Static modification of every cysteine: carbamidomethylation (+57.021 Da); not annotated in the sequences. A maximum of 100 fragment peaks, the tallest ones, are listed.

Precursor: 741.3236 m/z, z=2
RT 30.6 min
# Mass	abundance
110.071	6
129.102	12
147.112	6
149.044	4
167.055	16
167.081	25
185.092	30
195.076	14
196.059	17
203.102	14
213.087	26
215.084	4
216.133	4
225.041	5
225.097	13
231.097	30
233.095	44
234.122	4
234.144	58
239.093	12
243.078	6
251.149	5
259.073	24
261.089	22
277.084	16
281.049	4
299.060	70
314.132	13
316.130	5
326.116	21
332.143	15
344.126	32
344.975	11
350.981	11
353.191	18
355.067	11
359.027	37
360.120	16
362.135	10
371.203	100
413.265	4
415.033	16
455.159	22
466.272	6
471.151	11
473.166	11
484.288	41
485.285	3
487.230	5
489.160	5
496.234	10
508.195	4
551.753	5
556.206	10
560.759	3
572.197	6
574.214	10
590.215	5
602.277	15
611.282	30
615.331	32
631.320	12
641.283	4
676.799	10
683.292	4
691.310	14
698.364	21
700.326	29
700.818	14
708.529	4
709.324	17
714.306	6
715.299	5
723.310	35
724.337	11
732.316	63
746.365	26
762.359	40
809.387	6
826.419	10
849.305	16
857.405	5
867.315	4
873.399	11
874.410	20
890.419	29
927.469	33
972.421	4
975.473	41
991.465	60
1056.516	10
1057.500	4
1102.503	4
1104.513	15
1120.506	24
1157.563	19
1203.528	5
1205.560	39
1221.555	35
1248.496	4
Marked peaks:
147.112 → y1 +K
234.144 → y2 +S
371.203 → y3 +H
484.288 → y4 +I
615.331 → y5 +M
762.359 → y6 +M[+15.9949]
890.419 → y7 +Q
991.465 → y8 +T
496.234 → y8++
1120.506 → y9 +E
560.759 → y9++
1221.555 → y10 +T
611.282 → y10++
676.799 → y11++ +M
261.089 → b2 +EM
362.135 → b3 +T
867.315 → b7
1248.496 → b10 +MIH
129.102 → y1-H2O
216.133 → y2-H2O
353.191 → y3-H2O
466.272 → y4-H2O
698.364 → y6-CH4SO
826.419 → y7-CH4SO
873.399 → y7-NH3
927.469 → y8-CH4SO
487.230 → y8-H2O++
1056.516 → y9-CH4SO
1102.503 → y9-H2O
551.753 → y9-H2O++
1157.563 → y10-CH4SO
602.277 → y10-H2O++
243.078 → b2-H2O
344.126 → b3-H2O
473.166 → b4-H2O
574.214 → b5-H2O
849.305 → b7-H2O
233.095 → a2
709.324 → parent-CH4SO++
732.316 → parent-H2O++
203.102 → int(TE-CO)
213.087 → int(TE-H2O)
225.097 → int(HS)
231.097 → int(TE)
251.149 → int(IH)
314.132 → int(TET-H2O)
332.143 → int(TET)
110.071 → immonium H
Putative peptide: EMTETQM[+15.9949]MIHSK
Est. probability: 0.85
Also possible: EMTETQMM[+15.9949]IHSK (0.15)
Modified residues: oxidation on M7
Share of listed intensity explained: 58%
Cleavages seen: 11 of 11
Protein: G-protein coupled receptor 183 (GPR183, P32249)
Location: 345-356
Protein's organism: Homo sapiens
Neutral mass: 1480.633 Da
Residues the ladder does not order: none

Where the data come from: Organism: Homo sapiens. The proteins were cleaved with trypsin. Fragmentation used: HCD.